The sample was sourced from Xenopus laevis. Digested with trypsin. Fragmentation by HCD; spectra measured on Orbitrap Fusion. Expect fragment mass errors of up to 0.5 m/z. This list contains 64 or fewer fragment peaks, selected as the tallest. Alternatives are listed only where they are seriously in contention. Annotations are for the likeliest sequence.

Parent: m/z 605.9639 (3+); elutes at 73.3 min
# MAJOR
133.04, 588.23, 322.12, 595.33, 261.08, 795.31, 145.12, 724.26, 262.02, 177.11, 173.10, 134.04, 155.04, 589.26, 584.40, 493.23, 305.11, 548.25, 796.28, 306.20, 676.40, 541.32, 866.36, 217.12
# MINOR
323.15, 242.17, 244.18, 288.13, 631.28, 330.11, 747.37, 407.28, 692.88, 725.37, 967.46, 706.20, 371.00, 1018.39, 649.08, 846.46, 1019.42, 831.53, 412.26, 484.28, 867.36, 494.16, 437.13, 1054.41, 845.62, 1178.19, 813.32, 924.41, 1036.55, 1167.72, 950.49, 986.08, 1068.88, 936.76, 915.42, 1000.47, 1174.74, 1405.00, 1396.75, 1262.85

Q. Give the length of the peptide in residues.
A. It has 17 residues.

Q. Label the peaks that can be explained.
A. 145.12 -> a2, 155.04 -> b2-H2O, 173.10 -> b2, 242.17 -> b3-H2O, 305.11 -> y2-NH3, 322.12 -> y2, 437.13 -> y3, 484.28 -> y9 2+ or b5-H2O, 584.40 -> y11 2+, 595.33 -> y5, 724.26 -> y6, 725.37 -> y6 13C, 795.31 -> y7, 796.28 -> y7 13C, 813.32 -> y15-H2O 2+, 866.36 -> y8, 867.36 -> y8 13C, 950.49 -> b9, 967.46 -> y9, 1054.41 -> y10, 1167.72 -> y11

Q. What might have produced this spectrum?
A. TASELFLSTAAEGTDFR, 99%

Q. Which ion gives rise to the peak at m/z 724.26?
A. The peak at m/z 724.26 is y6: the last 6 residues (EGTDFR), charge 1+.

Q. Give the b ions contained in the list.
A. b2 and b9.

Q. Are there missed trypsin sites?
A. No missed sites.